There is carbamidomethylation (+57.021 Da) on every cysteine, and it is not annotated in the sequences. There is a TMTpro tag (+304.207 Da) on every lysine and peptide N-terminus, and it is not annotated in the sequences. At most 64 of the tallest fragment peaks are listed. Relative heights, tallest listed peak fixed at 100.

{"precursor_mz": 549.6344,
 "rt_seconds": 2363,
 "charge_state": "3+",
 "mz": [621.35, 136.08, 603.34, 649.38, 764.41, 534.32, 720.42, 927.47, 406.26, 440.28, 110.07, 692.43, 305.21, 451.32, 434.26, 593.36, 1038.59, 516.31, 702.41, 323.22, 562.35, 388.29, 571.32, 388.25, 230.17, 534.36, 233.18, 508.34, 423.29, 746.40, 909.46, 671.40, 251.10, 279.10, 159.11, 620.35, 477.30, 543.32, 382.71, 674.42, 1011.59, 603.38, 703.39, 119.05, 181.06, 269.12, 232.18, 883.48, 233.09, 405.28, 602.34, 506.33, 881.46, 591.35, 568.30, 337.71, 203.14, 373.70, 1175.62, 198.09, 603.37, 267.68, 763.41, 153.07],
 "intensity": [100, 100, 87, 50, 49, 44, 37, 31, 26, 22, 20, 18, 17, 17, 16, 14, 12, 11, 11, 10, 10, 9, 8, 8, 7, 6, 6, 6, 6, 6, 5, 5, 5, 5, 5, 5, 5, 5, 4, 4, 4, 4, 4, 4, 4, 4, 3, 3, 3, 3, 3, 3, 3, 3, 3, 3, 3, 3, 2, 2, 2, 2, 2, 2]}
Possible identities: {"TQSVYDDT[-18.0106]K": "fairly confident"}
Matched intensity: 75%
Bonds covered: 8 of 8
Observed mass: 1645.881 Da
Peak identities: 621.35 (b3); 136.08 (immonium Y); 603.34 (b3-H2O); 649.38 (y3); 764.41 (y4); 534.32 (b2); 720.42 (b4); 927.47 (y5); 406.26 (b1); 692.43 (a4); 305.21 (cleaved tag); 451.32 (y1); 593.36 (a3); 516.31 (b2-H2O); 702.41 (b4-H2O); 534.36 (y2); 746.40 (y4-H2O); 909.46 (y5-H2O); 251.10 (int(YD-CO)); 279.10 (int(YD)); 382.71 (y4++); 703.39 (b4-NH3); 883.48 (b5); 506.33 (a2); 373.70 (y4-H2O++); 267.68 (y2++)

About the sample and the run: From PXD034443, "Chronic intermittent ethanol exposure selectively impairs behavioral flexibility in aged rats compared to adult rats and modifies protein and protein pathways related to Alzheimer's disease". The sample analysed here came from Rattus norvegicus. Recorded for this sample: material: hippocampus; time: aged (70 weeks old at start); tmt mix: ethanol gavage and water gavage rats; fraction: 20. Proteolytic enzyme: trypsin. The mass spectrometer was Q Exactive HF.